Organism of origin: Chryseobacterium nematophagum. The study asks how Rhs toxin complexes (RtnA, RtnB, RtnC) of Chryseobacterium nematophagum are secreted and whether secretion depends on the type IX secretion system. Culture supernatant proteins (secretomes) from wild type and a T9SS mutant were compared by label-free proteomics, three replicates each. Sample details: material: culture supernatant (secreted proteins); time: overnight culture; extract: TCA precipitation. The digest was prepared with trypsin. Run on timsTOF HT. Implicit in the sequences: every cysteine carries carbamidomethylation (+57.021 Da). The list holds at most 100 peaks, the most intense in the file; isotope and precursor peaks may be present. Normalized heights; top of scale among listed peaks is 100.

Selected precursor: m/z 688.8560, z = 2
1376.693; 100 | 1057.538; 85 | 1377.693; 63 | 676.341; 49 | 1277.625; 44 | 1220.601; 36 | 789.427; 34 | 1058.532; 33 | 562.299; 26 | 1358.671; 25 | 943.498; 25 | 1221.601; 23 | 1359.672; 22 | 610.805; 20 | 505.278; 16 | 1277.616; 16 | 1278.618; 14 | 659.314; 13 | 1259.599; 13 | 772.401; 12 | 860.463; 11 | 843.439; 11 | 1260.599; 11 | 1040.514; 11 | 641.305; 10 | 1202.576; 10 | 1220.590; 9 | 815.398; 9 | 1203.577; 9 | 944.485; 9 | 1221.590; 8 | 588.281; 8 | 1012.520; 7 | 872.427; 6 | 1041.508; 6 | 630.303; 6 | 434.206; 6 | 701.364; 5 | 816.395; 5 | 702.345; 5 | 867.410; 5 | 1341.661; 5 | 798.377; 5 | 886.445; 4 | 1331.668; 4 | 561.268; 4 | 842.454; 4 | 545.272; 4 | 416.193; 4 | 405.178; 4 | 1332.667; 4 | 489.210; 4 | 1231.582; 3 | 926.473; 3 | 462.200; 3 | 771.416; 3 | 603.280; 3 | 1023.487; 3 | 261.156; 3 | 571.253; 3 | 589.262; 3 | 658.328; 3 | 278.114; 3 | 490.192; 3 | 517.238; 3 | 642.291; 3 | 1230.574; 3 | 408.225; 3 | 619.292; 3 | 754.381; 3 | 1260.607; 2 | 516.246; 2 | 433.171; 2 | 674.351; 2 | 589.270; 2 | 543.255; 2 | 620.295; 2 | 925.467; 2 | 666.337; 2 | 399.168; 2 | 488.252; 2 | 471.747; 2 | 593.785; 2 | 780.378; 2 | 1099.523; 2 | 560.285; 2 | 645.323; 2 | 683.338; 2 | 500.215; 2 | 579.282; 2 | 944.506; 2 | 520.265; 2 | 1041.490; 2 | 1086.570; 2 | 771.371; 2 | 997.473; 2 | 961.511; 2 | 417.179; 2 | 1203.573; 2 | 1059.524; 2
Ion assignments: 261.156 y2 +NK, 408.225 y3 +F, 505.278 y4 +P, 562.299 y5 +G, 676.341 y6 +N, 789.427 y7 +I, 860.463 y8 +A, 943.498 y9 +T(-h2o), 1057.538 y10 +N, 1220.601 y11 +Y, 610.805 y11^2+, 1277.625 y12 +G, 434.206 b4, 517.238 b5 +T(-h2o), 588.281 b6 +A, 701.364 b7 +I, 815.398 b8 +N, 872.427 b9 +G, 1230.574 b12 +PFN, 488.252 y4-NH3, 545.272 y5-NH3, 659.314 y6-NH3, 772.401 y7-NH3, 843.439 y8-NH3, 926.473 y9-NH3, 1040.514 y10-NH3, 520.265 y10-H2O^2+, 1259.599 y12-H2O, 630.303 y12-H2O^2+, 416.193 b4-H2O, 417.179 b4-NH3, 500.215 b5-NH3, 571.253 b6-NH3, 798.377 b8-NH3, 1099.523 b11-NH3, 560.285 a6, 1376.693 precursor, 278.114 int(YN), 816.395 b8 iso1, 944.506 y9 iso1, 1041.508 y10-NH3 iso1, 1058.532 y10 iso1, 1221.601 y11 iso1, 1231.582 b12 iso1, 1260.599 y12-H2O iso1, 1260.607 y12-H2O iso1, 1278.618 y12 iso1, 1377.693 precursor iso1
Likeliest peptide: VGYNT(-h2o)AINGPFNK, probability 90%
Mods: dehydration on T5 | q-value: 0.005 | Neutral mass: 1375.697 Da